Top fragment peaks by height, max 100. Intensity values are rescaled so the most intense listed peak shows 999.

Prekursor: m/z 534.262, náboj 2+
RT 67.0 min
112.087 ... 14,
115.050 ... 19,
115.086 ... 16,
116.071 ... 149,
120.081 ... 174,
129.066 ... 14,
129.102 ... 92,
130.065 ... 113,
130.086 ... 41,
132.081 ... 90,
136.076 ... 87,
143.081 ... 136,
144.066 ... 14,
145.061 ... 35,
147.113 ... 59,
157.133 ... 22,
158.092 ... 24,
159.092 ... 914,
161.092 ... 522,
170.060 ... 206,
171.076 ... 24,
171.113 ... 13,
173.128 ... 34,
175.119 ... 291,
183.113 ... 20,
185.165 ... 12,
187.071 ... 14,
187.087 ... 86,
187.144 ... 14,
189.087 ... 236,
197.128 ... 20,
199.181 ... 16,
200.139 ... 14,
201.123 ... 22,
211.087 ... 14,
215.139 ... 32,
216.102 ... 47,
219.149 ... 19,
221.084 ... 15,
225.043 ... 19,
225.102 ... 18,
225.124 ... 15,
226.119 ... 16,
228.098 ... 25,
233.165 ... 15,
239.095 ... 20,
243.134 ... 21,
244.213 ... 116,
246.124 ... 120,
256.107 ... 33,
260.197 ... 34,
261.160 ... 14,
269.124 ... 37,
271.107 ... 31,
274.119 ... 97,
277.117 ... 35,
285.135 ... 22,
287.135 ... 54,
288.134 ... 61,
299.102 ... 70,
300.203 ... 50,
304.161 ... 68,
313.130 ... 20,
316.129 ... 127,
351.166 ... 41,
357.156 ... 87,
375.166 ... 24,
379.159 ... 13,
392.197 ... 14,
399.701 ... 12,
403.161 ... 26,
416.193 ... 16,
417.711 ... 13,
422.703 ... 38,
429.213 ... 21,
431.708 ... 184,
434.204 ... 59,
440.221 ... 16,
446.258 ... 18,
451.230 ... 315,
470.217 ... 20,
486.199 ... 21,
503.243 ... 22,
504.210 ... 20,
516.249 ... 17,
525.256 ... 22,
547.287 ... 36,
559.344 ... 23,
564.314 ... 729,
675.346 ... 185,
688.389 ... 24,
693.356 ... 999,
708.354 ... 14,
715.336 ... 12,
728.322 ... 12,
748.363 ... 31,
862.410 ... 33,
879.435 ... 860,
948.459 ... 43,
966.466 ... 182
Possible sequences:
1. TSWELFER | 99%
Molecular formula: C49H70N12O15; Explained intensity: 75%; Bonds covered: 7 of 7; Source protein: Long-chain-fatty-acid--CoA ligase, putative (EHI_029050, C4M4W9); Location: 45-52; Organism: Entamoeba histolytica; Residues the ladder does not order: none
Peak labels: 693.356 (y5), 159.092 (immonium W), 879.435 (y6), 564.314 (y4), 161.092 (a2), 451.230 (y3), 175.119 (y1), 189.087 (b2), 675.346 (y5-18), 431.708 (y6-17^2), 966.466 (y7), 120.081 (immonium F), 316.129 (internal-WE), 246.124 (internal-SW-28), 274.119 (internal-SW), 357.156 (b3-18), 304.161 (y2), 288.134 (internal-WE-28), 434.204 (y3-17), 287.135 (y2-17), 948.459 (y7-18), 547.287 (y4-17), 277.117 (internal-FE), 862.410 (y6-17), 256.107 (internal-SW-18), 215.139 (internal-EL-28), 403.161 (internal-SWE), 171.076 (b2-18), 158.092 (y1-17), 375.166 (b3), 525.256 (precursor-18^2), 486.199 (b4-18), 243.134 (internal-EL), 429.213 (internal-WEL), 504.210 (b4), 516.249 (internal-SWEL), 440.221 (y6^2), 225.124 (internal-EL-18), 233.165 (internal-LF-28), 112.087 (immonium R-17), 261.160 (internal-LF)

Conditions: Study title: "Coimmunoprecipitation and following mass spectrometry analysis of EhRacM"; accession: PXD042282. Derived from Entamoeba histolytica HM-1:IMSS. Recorded for this sample: strain: HM-1:IMSS; material: trophozoites; genotype: HA-EhRacM overexpression; treatment: DSP crosslinking; medium: BIS medium; extract: anti-HA co-immunoprecipitation eluate. The peptides result from digestion with trypsin. The instrument in this experiment was Orbitrap Fusion Lumos.